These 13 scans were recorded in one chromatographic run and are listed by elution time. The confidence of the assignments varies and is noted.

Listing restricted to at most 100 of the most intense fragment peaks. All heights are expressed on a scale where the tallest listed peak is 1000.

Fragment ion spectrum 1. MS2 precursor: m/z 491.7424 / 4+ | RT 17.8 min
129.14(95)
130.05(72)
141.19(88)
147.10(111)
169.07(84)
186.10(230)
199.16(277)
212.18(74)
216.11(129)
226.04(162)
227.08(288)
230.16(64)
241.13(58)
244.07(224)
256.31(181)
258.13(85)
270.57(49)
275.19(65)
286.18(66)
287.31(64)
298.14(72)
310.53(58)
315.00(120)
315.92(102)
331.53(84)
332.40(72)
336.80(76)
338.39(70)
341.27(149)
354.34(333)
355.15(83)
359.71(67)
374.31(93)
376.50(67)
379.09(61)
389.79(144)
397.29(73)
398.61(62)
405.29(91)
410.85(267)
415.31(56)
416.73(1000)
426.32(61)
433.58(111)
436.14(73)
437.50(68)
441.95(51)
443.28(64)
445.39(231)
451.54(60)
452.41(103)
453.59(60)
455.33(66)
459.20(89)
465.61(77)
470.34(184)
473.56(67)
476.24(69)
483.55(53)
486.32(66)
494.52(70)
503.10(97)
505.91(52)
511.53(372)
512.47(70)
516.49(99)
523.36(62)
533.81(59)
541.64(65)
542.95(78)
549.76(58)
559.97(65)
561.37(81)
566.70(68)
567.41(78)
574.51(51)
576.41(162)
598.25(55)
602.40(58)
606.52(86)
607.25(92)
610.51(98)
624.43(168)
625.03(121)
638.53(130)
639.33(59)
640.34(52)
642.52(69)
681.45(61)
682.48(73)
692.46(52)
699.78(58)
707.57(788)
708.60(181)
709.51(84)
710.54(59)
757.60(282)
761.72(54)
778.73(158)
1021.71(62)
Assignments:
147.10	y1
275.19	y2
374.31	y3
256.31	y4++
610.51	y5
707.57	y6
354.34	y6++
778.73	y7
1021.71	y9
624.43	y11++
416.73	y11+++
681.45	y12++
186.10	b2
415.31	b4
516.49	b5
397.29	b4-H2O
511.53	y4 or y9++
708.60	y6 isotope
Interpretation: ANTQTSNPENEAPVHVQK
Chance of being right: 0.99
Next best: none close
Backbone bonds with an ion: 13 of 17 | Protein's organism: Methylorubrum extorquens

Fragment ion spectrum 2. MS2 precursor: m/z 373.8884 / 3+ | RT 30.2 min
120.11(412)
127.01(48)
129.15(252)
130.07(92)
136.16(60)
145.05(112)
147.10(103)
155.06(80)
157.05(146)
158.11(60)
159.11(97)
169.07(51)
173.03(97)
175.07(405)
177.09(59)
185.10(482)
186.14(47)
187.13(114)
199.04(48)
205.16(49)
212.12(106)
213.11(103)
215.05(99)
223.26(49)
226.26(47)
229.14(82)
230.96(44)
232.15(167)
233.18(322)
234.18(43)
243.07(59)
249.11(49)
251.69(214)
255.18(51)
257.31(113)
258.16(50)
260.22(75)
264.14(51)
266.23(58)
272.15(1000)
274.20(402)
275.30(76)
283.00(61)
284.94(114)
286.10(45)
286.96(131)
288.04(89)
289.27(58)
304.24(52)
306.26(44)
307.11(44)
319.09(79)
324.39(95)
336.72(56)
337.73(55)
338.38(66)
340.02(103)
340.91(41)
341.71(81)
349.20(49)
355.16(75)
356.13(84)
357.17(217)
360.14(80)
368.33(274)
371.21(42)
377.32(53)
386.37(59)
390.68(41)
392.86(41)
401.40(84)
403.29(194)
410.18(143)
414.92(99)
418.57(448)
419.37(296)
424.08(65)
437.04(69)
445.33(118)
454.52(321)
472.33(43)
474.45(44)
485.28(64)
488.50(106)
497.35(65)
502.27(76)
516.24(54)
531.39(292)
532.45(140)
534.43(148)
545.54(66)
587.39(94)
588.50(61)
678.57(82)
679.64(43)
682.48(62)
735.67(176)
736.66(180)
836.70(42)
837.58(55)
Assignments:
175.07	y1
274.20	y2
403.29	y3
531.39	y4
678.57	y5
340.02	y5++
418.57	y7++
454.52	y8++
414.92	b8-H2O++
185.10	a2
120.11	immonium F
532.45	y4 isotope
679.64	y5 isotope
Interpretation: VIATGFKEVR
Chance of being right: 0.99
Next best: none close
Backbone bonds with an ion: 7 of 9 | Protein's organism: Methylorubrum extorquens

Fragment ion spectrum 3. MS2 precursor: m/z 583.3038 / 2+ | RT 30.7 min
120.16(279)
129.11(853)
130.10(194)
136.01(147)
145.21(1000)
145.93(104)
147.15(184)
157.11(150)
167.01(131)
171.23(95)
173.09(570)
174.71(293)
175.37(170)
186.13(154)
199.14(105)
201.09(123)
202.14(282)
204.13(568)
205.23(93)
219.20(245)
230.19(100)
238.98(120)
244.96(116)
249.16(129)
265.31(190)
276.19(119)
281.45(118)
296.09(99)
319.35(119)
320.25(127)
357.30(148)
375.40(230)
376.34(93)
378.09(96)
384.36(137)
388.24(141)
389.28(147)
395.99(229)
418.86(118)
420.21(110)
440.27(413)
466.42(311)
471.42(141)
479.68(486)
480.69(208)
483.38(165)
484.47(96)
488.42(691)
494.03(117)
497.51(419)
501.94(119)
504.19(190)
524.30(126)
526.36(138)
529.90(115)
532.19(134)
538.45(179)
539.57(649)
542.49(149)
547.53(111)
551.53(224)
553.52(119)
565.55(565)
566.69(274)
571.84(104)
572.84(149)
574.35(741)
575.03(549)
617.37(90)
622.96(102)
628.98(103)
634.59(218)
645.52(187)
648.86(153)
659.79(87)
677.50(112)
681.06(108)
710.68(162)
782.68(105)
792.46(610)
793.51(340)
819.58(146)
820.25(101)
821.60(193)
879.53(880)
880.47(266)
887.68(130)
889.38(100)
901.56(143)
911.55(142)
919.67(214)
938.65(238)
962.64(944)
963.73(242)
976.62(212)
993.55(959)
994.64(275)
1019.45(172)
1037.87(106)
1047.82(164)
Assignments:
147.15	y1
204.13	y2
319.35	y3
532.19	b4
962.64	b8
1019.45	b9
129.11	y1-H2O
186.13	y2-H2O
219.20	a2
504.19	a4
574.35	prec-H2O++
963.73	b8 isotope
Interpretation: FVERPFADGK
Chance of being right: 0.99
Next best: none close
Backbone bonds with an ion: 4 of 9

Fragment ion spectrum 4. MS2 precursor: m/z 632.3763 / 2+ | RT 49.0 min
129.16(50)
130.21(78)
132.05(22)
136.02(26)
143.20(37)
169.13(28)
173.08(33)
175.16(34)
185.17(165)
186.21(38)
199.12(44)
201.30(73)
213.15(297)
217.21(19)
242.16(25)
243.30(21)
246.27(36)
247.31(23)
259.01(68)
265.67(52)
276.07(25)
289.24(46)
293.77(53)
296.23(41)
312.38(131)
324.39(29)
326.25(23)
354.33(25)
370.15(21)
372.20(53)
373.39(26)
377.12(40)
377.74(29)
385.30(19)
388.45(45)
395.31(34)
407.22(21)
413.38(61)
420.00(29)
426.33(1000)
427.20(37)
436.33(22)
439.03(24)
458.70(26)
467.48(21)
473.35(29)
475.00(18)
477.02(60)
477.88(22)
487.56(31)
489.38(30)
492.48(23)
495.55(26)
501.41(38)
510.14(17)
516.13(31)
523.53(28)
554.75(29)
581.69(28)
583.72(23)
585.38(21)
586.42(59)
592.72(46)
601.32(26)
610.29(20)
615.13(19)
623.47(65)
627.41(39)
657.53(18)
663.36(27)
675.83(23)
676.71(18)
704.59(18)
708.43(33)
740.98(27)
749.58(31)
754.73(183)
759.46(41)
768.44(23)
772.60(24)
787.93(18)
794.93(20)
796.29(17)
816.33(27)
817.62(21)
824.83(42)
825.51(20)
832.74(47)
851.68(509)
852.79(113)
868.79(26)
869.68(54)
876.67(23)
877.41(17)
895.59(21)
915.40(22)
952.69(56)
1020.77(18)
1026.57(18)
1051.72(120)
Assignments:
175.16	y1
246.27	y2
489.38	y5
586.42	y6
754.73	y8
851.68	y9
426.33	y9++
952.69	y10
1051.72	y11
213.15	b2
312.38	b3
413.38	b4
395.31	b4-H2O
492.48	b5-H2O
185.17	a2
852.79	y9 isotope
Interpretation: IVVTPPAPGSVAR
Chance of being right: 0.99
Next best: none close
Backbone bonds with an ion: 8 of 12

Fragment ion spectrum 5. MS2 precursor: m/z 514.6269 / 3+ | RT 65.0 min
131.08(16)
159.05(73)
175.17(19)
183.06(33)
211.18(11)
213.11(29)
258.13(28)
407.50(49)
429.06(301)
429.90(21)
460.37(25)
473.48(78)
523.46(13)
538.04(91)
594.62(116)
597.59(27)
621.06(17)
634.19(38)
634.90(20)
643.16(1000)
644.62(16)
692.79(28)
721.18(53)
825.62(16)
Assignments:
175.17	y1
460.37	y4
473.48	y8++
538.04	y9++
594.62	y10++
643.16	y11++
429.06	y11+++
692.79	y12++
721.18	y13++
159.05	b2
597.59	b6
Interpretation: TGVPLETLRDIATR
Chance of being right: 0.50
Next best: TGVPIETLRDIATR (confidence 0.50)

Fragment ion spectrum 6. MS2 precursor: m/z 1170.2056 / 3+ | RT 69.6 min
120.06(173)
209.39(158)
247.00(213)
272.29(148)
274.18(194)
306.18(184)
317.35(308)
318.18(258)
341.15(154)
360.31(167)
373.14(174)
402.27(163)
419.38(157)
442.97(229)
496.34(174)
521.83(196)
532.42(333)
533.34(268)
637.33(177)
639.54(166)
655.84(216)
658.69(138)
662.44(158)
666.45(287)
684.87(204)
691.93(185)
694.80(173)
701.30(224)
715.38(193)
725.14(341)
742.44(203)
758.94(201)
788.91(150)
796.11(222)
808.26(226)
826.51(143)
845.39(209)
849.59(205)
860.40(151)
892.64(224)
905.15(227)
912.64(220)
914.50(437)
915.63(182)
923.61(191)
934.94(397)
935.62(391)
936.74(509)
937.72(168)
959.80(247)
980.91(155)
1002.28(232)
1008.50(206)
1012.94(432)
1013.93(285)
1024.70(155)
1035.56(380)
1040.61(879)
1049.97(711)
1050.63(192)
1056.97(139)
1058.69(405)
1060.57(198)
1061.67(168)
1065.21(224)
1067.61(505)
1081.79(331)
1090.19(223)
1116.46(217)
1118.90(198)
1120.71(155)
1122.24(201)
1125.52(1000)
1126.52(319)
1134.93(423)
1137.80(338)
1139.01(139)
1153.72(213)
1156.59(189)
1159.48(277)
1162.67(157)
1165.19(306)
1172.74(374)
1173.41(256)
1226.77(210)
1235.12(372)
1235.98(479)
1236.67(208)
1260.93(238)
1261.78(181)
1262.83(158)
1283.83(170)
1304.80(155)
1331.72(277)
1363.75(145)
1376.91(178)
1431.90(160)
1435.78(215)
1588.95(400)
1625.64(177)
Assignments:
317.35	y3
1058.69	y9
1260.93	y11
1331.72	y12
666.45	y12++
1235.12	y23++
905.15	y25+++
1435.78	y27++
639.54	b5
1040.61	b9
1137.80	b10
1363.75	b12
796.11	b14++
1625.64	b30++
662.44	y6-H2O
826.51	y7-NH3
1261.78	y11 isotope
Interpretation: FYRGDTGNEPPENLSDEAGKAAMNTYFSEGLK
Chance of being right: 0.90
Next best: none close
Backbone bonds with an ion: 11 of 31

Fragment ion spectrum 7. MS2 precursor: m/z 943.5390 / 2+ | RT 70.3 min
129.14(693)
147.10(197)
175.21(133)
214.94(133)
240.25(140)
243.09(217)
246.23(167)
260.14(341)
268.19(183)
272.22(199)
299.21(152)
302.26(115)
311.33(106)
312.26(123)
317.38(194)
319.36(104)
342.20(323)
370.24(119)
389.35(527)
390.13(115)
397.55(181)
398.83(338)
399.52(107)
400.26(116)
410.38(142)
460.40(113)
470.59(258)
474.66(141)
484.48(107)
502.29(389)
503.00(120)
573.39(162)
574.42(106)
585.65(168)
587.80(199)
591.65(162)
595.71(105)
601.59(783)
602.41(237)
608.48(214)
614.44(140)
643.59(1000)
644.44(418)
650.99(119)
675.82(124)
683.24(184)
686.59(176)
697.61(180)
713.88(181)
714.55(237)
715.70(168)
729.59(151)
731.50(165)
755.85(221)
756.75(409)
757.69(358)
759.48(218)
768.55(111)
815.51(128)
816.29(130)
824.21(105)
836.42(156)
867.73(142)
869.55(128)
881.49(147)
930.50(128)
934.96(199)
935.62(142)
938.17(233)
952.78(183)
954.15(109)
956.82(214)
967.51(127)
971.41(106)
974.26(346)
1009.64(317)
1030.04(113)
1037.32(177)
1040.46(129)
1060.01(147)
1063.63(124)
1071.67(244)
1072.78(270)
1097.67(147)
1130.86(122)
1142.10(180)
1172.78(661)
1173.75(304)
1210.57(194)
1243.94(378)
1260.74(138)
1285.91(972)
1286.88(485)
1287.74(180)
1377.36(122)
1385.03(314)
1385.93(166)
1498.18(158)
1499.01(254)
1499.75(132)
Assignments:
147.10	y1
246.23	y2
317.38	y3
643.59	y6
756.75	y7
956.82	y9
1071.67	y10
1172.78	y11
1285.91	y12
1385.03	y13
1498.18	y14
260.14	b2
389.35	b3
502.29	b4
601.59	b5
714.55	b6
815.51	b7
930.50	b8
1130.86	b10
1243.94	b11
129.14	y1-H2O
484.48	b4-H2O
697.61	b6-NH3
686.59	a6
934.96	prec-H2O++
602.41	b5 isotope
644.44	y6 isotope
1173.75	y11 isotope
1286.88	y12 isotope
1385.93	y13 isotope
Interpretation: MKELVITDSILPTQAVK
Chance of being right: 0.99
Next best: none close
Backbone bonds with an ion: 12 of 16 | Protein's organism: Methylorubrum extorquens

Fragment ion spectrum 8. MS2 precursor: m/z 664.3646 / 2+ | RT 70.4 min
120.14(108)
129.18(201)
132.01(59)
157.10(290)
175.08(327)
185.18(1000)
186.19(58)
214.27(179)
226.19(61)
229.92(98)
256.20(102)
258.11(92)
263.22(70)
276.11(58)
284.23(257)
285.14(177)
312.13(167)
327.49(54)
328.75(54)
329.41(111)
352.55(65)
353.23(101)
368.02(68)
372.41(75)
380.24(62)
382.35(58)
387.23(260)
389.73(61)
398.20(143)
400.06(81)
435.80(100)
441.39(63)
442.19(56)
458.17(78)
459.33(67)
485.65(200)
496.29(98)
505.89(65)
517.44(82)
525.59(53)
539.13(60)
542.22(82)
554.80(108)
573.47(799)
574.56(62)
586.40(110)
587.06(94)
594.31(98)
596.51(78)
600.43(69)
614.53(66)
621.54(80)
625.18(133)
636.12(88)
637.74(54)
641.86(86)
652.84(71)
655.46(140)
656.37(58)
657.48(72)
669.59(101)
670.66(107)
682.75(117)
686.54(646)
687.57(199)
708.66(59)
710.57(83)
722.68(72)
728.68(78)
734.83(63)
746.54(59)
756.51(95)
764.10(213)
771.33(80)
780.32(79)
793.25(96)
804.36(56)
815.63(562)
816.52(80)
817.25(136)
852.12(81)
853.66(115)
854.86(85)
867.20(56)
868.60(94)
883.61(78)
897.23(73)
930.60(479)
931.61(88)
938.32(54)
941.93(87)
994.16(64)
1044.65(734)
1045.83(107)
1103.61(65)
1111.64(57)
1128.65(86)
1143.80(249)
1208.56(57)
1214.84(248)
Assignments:
175.08	y1
387.23	y3
573.47	y5
686.54	y6
815.63	y7
930.60	y8
1044.65	y9
1143.80	y10
1214.84	y11
185.18	b2
284.23	b3
398.20	b4
669.59	y6-NH3
380.24	b4-H2O
496.29	b5-NH3
157.10	a2 or y1-H2O
256.20	a3 or y2-H2O
655.46	prec-H2O++
574.56	y5 isotope
687.57	y6 isotope
816.52	y7 isotope
931.61	y8 isotope
1045.83	y9 isotope
Interpretation: IAVNDELGELVR
Chance of being right: 0.99
Next best: none close
Backbone bonds with an ion: 9 of 11 | Protein's organism: Methylorubrum extorquens

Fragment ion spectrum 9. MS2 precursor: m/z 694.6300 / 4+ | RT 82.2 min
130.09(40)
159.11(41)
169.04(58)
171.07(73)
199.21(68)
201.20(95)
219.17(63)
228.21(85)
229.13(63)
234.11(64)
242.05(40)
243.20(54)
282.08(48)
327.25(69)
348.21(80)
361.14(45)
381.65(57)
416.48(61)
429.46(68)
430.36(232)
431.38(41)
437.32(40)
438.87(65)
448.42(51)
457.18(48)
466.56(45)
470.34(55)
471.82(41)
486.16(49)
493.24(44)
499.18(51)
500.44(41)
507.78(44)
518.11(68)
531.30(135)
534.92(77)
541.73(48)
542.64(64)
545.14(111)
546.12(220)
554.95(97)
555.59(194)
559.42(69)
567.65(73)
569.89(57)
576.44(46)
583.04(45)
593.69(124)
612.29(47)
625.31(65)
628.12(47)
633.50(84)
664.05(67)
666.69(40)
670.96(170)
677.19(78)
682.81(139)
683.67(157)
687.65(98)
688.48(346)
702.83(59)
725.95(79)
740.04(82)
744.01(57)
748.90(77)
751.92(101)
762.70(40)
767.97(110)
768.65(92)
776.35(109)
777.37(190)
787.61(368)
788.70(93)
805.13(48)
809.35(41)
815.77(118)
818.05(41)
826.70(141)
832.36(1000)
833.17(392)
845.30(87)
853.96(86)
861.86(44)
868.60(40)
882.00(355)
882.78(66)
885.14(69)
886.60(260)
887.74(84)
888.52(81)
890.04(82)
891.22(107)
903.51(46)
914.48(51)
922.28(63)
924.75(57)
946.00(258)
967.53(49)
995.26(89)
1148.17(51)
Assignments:
430.36	y4
559.42	y5
688.48	y6
787.61	y7
886.60	y8
429.46	b4
633.50	b11++
682.81	b12++
767.97	b14++
946.00	b17++
995.26	b18++
868.60	y8-H2O
832.36	b15++ or y22+++
431.38	y4 isotope
788.70	y7 isotope
887.74	y8 isotope
Interpretation: APLFEEKVVDHVLGQVQVVEEPVSK
Chance of being right: 0.99
Next best: none close
Backbone bonds with an ion: 9 of 24 | Protein's organism: Methylorubrum extorquens

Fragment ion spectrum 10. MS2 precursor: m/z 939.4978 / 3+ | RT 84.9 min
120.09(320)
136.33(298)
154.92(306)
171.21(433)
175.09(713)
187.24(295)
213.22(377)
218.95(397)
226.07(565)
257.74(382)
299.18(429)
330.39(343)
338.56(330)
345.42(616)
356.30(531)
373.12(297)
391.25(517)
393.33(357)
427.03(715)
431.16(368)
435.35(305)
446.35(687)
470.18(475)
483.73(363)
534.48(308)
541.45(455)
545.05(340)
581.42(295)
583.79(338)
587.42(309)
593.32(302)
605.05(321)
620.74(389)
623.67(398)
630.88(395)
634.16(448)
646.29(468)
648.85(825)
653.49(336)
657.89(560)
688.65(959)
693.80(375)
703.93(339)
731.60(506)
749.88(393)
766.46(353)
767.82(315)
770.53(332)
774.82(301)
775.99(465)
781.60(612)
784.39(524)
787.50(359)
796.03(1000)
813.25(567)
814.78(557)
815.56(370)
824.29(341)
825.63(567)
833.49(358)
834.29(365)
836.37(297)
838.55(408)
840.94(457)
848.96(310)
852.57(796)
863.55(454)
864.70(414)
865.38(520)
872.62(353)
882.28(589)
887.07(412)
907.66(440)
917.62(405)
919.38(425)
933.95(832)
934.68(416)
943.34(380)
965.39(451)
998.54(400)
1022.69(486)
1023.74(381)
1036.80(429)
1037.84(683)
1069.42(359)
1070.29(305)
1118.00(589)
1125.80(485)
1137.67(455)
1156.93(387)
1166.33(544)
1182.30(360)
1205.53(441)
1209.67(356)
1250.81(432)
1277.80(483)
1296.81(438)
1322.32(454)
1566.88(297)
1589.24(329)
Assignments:
175.09	y1
345.42	y3
781.60	y7
852.57	y8
1036.80	y10
1137.67	y11
1250.81	y12
965.39	y20++
1022.69	y21++
1566.88	b16
933.95	prec-H2O+++
120.09	immonium F
136.33	immonium Y
Interpretation: KPMVAFVDGTAASGAYITAIAADHIVAR
Chance of being right: 0.90
Next best: none close
Backbone bonds with an ion: 9 of 27

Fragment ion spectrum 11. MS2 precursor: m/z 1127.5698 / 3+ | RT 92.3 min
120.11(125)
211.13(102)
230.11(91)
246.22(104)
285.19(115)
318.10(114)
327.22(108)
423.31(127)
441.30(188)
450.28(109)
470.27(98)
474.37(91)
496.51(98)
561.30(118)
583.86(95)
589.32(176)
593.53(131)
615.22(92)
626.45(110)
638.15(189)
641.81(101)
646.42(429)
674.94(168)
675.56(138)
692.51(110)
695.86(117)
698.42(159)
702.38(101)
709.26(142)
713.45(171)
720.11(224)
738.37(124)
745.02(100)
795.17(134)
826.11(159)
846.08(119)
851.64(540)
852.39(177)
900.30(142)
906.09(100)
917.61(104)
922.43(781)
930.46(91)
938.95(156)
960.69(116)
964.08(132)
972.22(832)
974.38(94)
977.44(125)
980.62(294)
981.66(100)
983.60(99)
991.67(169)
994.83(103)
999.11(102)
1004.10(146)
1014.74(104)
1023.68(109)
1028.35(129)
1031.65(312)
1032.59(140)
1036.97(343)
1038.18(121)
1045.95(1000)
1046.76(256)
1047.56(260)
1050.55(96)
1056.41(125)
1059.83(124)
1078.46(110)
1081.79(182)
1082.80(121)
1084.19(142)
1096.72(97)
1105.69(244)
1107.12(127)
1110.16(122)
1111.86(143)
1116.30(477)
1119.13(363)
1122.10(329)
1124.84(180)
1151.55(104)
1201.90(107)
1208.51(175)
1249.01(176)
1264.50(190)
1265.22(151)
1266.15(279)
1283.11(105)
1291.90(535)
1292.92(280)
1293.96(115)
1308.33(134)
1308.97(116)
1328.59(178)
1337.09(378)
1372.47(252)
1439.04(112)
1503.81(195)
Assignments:
246.22	y2
851.64	y9
980.62	y10
1081.79	y11
1291.90	y13
646.42	y13++
1439.04	y14
922.43	y17++
1047.56	y20++
1116.30	y21++
1151.55	y22++
1208.51	y23++
1308.33	y25++
1337.09	y26++
1372.47	y27++
709.26	b6
972.22	b18++
1036.97	b19-H2O++ or b19-NH3++
1045.95	b19++ or b30+++
120.11	immonium F
981.66	y10 isotope
1082.80	y11 isotope
1292.92	y13 isotope
Interpretation: FNNDFAGSILAHGHGEQFFPITEPLIGGPAAR
Chance of being right: 0.99
Next best: none close
Backbone bonds with an ion: 14 of 31 | Protein's organism: Methylorubrum extorquens

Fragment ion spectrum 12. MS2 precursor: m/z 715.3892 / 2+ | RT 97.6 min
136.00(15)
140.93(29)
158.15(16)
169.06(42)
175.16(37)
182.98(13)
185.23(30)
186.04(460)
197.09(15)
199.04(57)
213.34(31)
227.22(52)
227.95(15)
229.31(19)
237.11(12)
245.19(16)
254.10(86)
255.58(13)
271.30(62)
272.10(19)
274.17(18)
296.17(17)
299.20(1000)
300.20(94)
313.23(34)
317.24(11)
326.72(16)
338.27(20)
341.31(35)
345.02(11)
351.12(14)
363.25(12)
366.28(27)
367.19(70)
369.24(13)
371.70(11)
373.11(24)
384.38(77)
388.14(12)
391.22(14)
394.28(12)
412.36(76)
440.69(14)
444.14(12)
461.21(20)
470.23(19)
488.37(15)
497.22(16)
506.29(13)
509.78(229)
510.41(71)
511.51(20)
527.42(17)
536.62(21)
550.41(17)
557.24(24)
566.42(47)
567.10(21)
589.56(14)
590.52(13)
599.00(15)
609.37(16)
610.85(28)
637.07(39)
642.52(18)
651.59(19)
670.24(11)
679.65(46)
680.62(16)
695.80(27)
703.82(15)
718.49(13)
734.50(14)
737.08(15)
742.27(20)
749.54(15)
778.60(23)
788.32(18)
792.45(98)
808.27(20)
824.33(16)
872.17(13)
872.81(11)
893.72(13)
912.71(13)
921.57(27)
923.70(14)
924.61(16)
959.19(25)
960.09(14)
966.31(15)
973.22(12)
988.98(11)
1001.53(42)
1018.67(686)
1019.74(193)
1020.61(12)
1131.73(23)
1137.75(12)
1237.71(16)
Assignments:
175.16	y1
792.45	y6
921.57	y7
1018.67	y8
509.78	y8++
1131.73	y9
566.42	y9++
186.04	b2
299.20	b3
412.36	b4
1001.53	y8-NH3
169.06	b2-NH3
271.30	a3
384.38	a4
1019.74	y8 isotope
Interpretation: ANLLPELEEVFR
Chance of being right: 0.99
Next best: none close
Backbone bonds with an ion: 6 of 11

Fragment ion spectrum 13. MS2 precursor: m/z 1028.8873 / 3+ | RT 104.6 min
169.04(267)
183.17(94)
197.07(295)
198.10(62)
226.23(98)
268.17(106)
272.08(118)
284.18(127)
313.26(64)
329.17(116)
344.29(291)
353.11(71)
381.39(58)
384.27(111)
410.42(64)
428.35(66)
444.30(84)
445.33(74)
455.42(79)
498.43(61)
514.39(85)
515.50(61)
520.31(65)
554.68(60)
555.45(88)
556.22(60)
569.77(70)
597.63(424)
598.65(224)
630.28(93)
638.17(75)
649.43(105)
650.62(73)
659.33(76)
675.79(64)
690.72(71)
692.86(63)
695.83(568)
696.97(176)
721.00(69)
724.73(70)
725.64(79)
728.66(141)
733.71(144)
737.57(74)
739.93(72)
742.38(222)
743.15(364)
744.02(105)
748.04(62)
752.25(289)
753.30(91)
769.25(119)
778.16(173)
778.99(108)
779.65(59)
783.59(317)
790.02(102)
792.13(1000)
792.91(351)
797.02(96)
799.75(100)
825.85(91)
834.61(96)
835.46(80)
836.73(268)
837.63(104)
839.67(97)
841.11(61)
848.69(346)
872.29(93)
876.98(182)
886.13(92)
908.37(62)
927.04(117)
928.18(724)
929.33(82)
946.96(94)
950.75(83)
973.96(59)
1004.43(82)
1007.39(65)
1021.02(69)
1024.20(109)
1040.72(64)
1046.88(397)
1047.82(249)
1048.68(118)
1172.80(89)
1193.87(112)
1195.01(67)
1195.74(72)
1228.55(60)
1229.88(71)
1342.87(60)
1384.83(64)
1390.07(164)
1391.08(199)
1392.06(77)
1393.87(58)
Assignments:
498.43	y4
836.73	y8
1046.88	y10
1193.87	y11
597.63	y11++
1390.07	y13
695.83	y13++
752.25	y14++
313.26	b3
410.42	b4
1040.72	b10
742.38	b14++
792.13	b15++
848.69	b16++
733.71	b14-H2O++
839.67	b16-H2O++
837.63	y8 isotope
1047.82	y10 isotope
1195.01	y11 isotope
Interpretation: SPQPSC(cam)KSPADC(cam)PAVIPVFPLPGALLLPR
Chance of being right: 0.90
Next best: none close
Backbone bonds with an ion: 10 of 28 | Protein's organism: Methylorubrum extorquens

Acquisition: The origin of the sample is Methylorubrum extorquens PA1. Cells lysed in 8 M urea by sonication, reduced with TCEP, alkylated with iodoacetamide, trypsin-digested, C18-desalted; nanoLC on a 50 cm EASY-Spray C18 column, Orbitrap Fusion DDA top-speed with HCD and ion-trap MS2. Recorded for this sample: strain: PA1; material: bacterial cells. The digest was prepared with trypsin. For these measurements the instrument was Orbitrap Fusion and fragmentation was done by HCD. Expect fragment mass errors of up to 0.5 m/z.